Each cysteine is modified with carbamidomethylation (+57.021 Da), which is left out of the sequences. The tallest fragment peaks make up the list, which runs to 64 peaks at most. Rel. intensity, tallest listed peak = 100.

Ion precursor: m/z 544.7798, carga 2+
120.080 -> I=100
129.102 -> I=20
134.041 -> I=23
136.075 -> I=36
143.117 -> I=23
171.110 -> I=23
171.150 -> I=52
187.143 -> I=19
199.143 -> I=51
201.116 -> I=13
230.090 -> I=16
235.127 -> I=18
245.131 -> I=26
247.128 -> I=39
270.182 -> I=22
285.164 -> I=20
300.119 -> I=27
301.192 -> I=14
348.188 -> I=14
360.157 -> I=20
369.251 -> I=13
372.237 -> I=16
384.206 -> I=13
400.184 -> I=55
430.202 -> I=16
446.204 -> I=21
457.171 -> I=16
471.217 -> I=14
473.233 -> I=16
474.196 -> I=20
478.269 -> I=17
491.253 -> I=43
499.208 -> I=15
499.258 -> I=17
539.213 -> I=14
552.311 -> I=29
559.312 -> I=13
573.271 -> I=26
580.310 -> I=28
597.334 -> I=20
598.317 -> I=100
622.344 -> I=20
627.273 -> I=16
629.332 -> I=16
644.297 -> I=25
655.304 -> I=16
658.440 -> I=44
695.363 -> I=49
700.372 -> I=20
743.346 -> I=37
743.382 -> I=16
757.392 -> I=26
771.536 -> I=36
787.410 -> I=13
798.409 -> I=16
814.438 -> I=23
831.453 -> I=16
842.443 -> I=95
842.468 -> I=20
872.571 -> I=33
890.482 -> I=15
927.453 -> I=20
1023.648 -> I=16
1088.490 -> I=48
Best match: VVAVNDPFID
Match probability: 99%
Not ruled out: n/a
PTMs: none; Monoisotopic mass: 1087.5550 Da; Intensity explained: 41%; Bonds covered: 6 of 9; Order not shown by the fragments: N5-D6, I9-D10
Ions assigned: {"247.128": "y2 +ID", "491.253": "y4 +PF", "199.143": "b2 +VV", "270.182": "b3 +A", "369.251": "b4 +V", "598.317": "b6 +ND", "695.363": "b7 +P", "842.443": "b8 +F", "473.233": "y4-H2O", "580.310": "b6-H2O", "171.150": "a2", "360.157": "int(DPF)", "400.184": "int(AVND)", "474.196": "int(NDPF)", "120.080": "F immonium"}

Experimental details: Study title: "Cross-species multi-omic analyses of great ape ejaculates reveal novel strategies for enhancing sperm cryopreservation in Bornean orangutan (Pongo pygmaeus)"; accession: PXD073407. The study covers Pan troglodytes and Pongo pygmaeus. Sample conditions: material: sperm cells. Digestion of the proteins employed trypsin. Recorded on Orbitrap Fusion.